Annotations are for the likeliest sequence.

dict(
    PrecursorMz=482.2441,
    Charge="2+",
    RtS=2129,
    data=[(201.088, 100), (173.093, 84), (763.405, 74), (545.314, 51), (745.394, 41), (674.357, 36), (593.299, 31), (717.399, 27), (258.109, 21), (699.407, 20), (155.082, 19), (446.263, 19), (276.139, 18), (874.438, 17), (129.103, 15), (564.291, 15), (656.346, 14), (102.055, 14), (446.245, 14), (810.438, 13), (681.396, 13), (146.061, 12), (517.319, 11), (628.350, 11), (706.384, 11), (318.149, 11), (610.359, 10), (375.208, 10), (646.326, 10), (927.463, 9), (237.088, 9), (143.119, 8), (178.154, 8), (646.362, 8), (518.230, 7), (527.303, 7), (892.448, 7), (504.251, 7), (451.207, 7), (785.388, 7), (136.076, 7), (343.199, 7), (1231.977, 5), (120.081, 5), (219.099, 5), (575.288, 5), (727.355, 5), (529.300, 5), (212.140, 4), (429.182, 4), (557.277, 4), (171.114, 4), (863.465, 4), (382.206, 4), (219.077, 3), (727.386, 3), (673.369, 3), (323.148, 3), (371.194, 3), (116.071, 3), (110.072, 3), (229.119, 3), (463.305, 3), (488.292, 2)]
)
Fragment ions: 219.099 -> y2 +EA, 446.263 -> y4 +KV, 593.299 -> y5 +M[+15.9949], 706.384 -> y6 +L, 763.405 -> y7 +G, 382.206 -> y7 2+, 892.448 -> y8 +E, 201.088 -> b2 +AE, 258.109 -> b3 +G, 371.194 -> b4 +L, 518.230 -> b5 +M[+15.9949], 646.326 -> b6 +K, 745.394 -> b7 +V, 874.438 -> b8 +E, 529.300 -> y5-CH4SO, 575.288 -> y5-H2O, 699.407 -> y7-CH4SO, 681.396 -> b7-CH4SO, 727.386 -> b7-H2O, 810.438 -> b8-CH4SO, 173.093 -> a2, 343.199 -> a4, 717.399 -> a7, 143.119 -> internal GL-CO, 171.114 -> internal GL, 229.119 -> internal VE, 276.139 -> internal M[+15.9949]K, 318.149 -> internal GLM[+15.9949], 375.208 -> internal M[+15.9949]KV, 446.245 -> internal GLM[+15.9949]K, 488.292 -> internal LM[+15.9949]KV, 504.251 -> internal M[+15.9949]KVE, 102.055 -> imm(E)
Proposed sequence: AEGLM[+15.9949]KVEA - secure, 99%
Mods: oxidation on M5; Monoisotopic mass: 962.4743 Da; Share of listed intensity explained: 67%; Bond coverage: 8 of 8; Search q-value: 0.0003; Taxon: Homo sapiens; Order not shown by the fragments: none

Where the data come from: Sampled organism(s): Homo sapiens. The sample: strain: HCT116; material: colon cancer cells. The samples were not digested with a protease. Spectra from Orbitrap Fusion Lumos.